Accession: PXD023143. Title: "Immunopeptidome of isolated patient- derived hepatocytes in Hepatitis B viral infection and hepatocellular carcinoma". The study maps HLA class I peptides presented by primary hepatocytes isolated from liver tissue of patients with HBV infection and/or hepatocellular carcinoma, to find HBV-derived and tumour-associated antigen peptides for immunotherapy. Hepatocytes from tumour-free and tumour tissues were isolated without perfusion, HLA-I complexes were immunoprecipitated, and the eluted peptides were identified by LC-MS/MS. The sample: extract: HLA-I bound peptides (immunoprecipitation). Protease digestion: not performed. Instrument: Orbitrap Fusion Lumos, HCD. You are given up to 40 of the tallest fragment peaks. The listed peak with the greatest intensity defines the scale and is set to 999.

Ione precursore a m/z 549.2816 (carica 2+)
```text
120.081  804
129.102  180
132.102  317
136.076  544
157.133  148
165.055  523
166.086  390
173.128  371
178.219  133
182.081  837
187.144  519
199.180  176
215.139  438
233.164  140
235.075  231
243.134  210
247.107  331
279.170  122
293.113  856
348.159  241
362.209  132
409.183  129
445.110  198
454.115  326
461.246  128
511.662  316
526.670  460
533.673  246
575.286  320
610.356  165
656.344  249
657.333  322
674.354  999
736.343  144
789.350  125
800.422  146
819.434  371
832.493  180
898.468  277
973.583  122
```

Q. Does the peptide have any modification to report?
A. Yes, it bears oxidation on M2.

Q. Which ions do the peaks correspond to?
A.
182.08 → y1
235.08 → b2
348.16 → b3
461.25 → b4
575.29 → b5
674.35 → b6
293.11 → y2-H2O
610.36 → b6-CH4SO
656.34 → b6-H2O
657.33 → b6-NH3
898.47 → b8-H2O
136.08 → Y immonium

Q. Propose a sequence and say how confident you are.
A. SM(ox)ILNVLEY
Estimated confidence: firm, 99%
Also possible: none in contention

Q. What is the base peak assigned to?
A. That peak, m/z 674.354, is b6: the first 6 residues (SMILNV), charge 1+.

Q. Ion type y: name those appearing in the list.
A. y1.